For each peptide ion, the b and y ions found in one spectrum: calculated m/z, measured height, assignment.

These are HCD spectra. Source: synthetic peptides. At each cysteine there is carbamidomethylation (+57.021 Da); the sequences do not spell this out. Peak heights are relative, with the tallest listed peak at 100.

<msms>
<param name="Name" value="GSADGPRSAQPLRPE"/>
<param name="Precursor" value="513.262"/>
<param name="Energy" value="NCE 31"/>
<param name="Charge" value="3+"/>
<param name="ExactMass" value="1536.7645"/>
<m_z>145.061 216.098 245.113 306.179 331.125 388.146 400.188 401.214 464.218 514.298 575.820 604.331 611.351 661.844 697.363 728.332 739.410 799.369 897.479 927.428</m_z>
<rel>16 2 4 20 5 1 2 3 3 8 24 100 94 65 63 2 4 9 2 4</rel>
<annotation>"b(2)" "b(3)" "y(2)" "y(5)(2+)" "b(4)" "b(5)" "b(9)(2+)" "y(3)" "b(10)(2+)" "y(4)" "y(10)(2+)" "y(11)(2+)" "y(5)" "y(12)(2+)" "y(13)(2+)" "b(8)" "y(6)" "b(9)" "y(8)" "b(10)"</annotation>
</msms>

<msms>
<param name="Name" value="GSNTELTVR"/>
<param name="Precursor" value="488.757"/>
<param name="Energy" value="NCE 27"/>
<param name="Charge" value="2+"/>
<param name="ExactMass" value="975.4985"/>
<m_z>145.061 175.119 259.104 274.187 359.708 360.151 375.235 416.730 460.246 488.319 489.194 602.278 617.362 718.409 832.452</m_z>
<rel>19 15 7 12 5 15 48 9 1 100 4 1 91 68 28</rel>
<annotation>"b(2)" "y(1)" "b(3)" "y(2)" "y(6)(2+)" "b(4)" "y(3)" "y(7)(2+)" "y(8)(2+)" "y(4)" "b(5)" "b(6)" "y(5)" "y(6)" "y(7)"</annotation>
</msms>

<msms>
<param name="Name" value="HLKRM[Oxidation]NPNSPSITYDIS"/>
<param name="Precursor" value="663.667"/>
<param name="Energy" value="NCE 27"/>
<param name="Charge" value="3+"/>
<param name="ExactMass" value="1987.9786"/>
<m_z>106.050 110.071 219.134 251.150 547.780 639.822 682.382 696.364 746.888 796.425 828.420 885.933 942.475</m_z>
<rel>3 1 10 4 3 9 5 34 25 2 7 100 3</rel>
<annotation>"y(1)" "immonium H" "y(2)" "b(2)" "b(9)(2+)" "b(11)(2+)" "b(5)" "b(12)(2+)" "b(13)(2+)" "b(6)" "b(14)(2+)" "b(15)(2+)" "b(16)(2+)"</annotation>
</msms>

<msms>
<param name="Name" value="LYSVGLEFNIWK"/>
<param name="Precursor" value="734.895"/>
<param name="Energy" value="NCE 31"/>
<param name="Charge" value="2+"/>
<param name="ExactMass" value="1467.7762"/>
<m_z>147.113 277.155 333.192 364.187 446.276 520.277 560.319 678.353 707.388 836.430 949.514 1006.536 1023.515 1105.604 1192.636 1355.699</m_z>
<rel>11 61 32 34 7 1 15 2 24 31 18 100 1 25 70 7</rel>
<annotation>"y(1)" "b(2)" "y(2)" "b(3)" "y(3)" "b(5)" "y(4)" "y(11)(2+)" "y(5)" "y(6)" "y(7)" "y(8)" "b(9)" "y(9)" "y(10)" "y(11)"</annotation>
</msms>

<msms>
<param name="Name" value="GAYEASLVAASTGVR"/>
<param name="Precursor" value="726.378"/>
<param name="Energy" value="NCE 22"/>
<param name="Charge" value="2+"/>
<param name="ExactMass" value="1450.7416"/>
<m_z>175.119 274.187 292.129 331.209 421.172 432.257 492.209 519.289 579.241 580.817 590.326 661.363 662.349 692.325 760.431 791.393 862.430 873.515 933.468 960.547 1020.500 1031.584 1160.627 1277.637</m_z>
<rel>7 3 10 12 14 14 20 36 13 1 50 100 26 29 96 34 22 26 18 52 5 34 10 2</rel>
<annotation>"y(1)" "y(2)" "b(3)" "y(3)" "b(4)" "y(4)" "b(5)" "y(5)" "b(6)" "y(12)(2+)" "y(6)" "y(7)" "y(13)(2+)" "b(7)" "y(8)" "b(8)" "b(9)" "y(9)" "b(10)" "y(10)" "b(11)" "y(11)" "y(12)" "b(14)"</annotation>
</msms>

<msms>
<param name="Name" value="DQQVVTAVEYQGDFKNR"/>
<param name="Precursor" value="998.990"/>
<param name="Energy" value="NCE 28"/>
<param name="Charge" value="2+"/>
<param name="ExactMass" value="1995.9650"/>
<m_z>175.119 244.093 289.162 372.151 417.257 471.220 564.325 570.288 671.336 679.352 714.349 736.374 742.373 763.884 813.418 841.441 864.432 877.447 941.476 970.484 1027.496 1133.547 1156.538 1255.607 1326.644 1427.691 1526.760 1625.828</m_z>
<rel>5 30 9 94 8 100 34 36 15 7 10 26 18 16 17 20 19 26 25 8 43 2 68 53 43 80 42 5</rel>
<annotation>"y(1)" "b(2)" "y(2)" "b(3)" "y(3)" "b(4)" "y(4)" "b(5)" "b(6)" "y(5)" "y(12)(2+)" "y(6)" "b(7)" "y(13)(2+)" "y(14)(2+)" "b(8)" "y(7)" "y(15)(2+)" "y(16)(2+)" "b(9)" "y(8)" "b(10)" "y(9)" "y(10)" "y(11)" "y(12)" "y(13)" "y(14)"</annotation>
</msms>

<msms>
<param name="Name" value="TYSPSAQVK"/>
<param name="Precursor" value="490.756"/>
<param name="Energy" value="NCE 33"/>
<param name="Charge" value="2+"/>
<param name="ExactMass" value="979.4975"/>
<m_z>147.113 246.181 265.118 315.184 352.150 358.701 374.240 445.277 532.309 629.362 716.394 879.457</m_z>
<rel>8 6 40 25 8 4 8 12 23 71 100 4</rel>
<annotation>"y(1)" "y(2)" "b(2)" "y(6)(2+)" "b(3)" "y(7)(2+)" "y(3)" "y(4)" "y(5)" "y(6)" "y(7)" "y(8)"</annotation>
</msms>

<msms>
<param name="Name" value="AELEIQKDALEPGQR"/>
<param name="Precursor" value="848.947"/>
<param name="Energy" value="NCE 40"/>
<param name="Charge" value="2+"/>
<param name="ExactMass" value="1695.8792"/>
<m_z>175.119 201.087 303.178 314.171 360.199 443.214 457.252 556.298 586.294 699.378 770.416 885.442 927.478 1013.537 1141.596 1254.680 1383.723</m_z>
<rel>24 70 2 29 1 18 100 2 8 8 51 28 2 25 18 11 3</rel>
<annotation>"y(1)" "b(2)" "y(2)" "b(3)" "y(3)" "b(4)" "y(4)" "b(5)" "y(5)" "y(6)" "y(7)" "y(8)" "b(8)" "y(9)" "y(10)" "y(11)" "y(12)"</annotation>
</msms>

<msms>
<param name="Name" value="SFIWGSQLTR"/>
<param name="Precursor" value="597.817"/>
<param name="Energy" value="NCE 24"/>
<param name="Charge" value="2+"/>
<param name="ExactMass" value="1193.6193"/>
<m_z>175.119 235.108 276.167 348.192 389.251 424.225 480.767 517.309 534.271 591.293 604.341 661.363 847.442 960.526</m_z>
<rel>3 59 5 31 3 11 31 3 10 3 10 72 100 23</rel>
<annotation>"y(1)" "b(2)" "y(2)" "b(3)" "y(3)" "y(7)(2+)" "y(8)(2+)" "y(4)" "b(4)" "b(5)" "y(5)" "y(6)" "y(7)" "y(8)"</annotation>
</msms>

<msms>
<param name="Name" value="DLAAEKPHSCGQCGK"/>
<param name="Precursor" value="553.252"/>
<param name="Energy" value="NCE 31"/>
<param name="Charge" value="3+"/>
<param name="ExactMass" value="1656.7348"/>
<m_z>147.113 204.134 229.118 300.155 364.165 371.193 467.187 500.235 515.713 549.245 579.761 644.282 679.801 715.319 796.308 933.367 1030.419</m_z>
<rel>6 9 49 15 19 2 3 1 17 5 16 15 51 100 10 4 27</rel>
<annotation>"y(1)" "y(2)" "b(2)" "b(3)" "y(3)" "b(4)" "y(8)(2+)" "b(5)" "y(9)(2+)" "y(5)" "y(10)(2+)" "y(11)(2+)" "y(12)(2+)" "y(13)(2+)" "y(7)" "y(8)" "y(9)"</annotation>
</msms>

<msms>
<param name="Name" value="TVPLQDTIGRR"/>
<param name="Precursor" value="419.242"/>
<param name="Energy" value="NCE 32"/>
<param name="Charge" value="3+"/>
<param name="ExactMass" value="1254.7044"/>
<m_z>175.119 201.123 301.690 359.204 388.242 423.233 479.775 501.326 528.301 602.373 717.400 845.459</m_z>
<rel>12 13 16 4 2 29 42 1 100 6 3 2</rel>
<annotation>"y(1)" "b(2)" "y(5)(2+)" "y(6)(2+)" "y(3)" "y(7)(2+)" "y(8)(2+)" "y(4)" "y(9)(2+)" "y(5)" "y(6)" "y(7)"</annotation>
</msms>

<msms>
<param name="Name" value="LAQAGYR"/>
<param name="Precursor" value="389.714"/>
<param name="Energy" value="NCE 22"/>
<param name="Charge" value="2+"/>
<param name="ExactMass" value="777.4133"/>
<m_z>175.119 185.128 297.653 313.187 333.172 338.182 384.224 395.204 466.241 594.299 665.337</m_z>
<rel>4 54 49 19 13 3 7 44 84 100 48</rel>
<annotation>"y(1)" "b(2)" "y(5)(2+)" "b(3)" "y(6)(2+)" "y(2)" "b(4)" "y(3)" "y(4)" "y(5)" "y(6)"</annotation>
</msms>

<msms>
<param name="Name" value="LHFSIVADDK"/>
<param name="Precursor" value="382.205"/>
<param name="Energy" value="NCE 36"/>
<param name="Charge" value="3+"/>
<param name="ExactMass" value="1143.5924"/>
<m_z>147.113 251.150 262.140 377.167 398.219 448.204 485.251 547.272</m_z>
<rel>39 100 79 24 40 34 13 7</rel>
<annotation>"y(1)" "b(2)" "y(2)" "y(3)" "b(3)" "y(4)" "b(4)" "y(5)"</annotation>
</msms>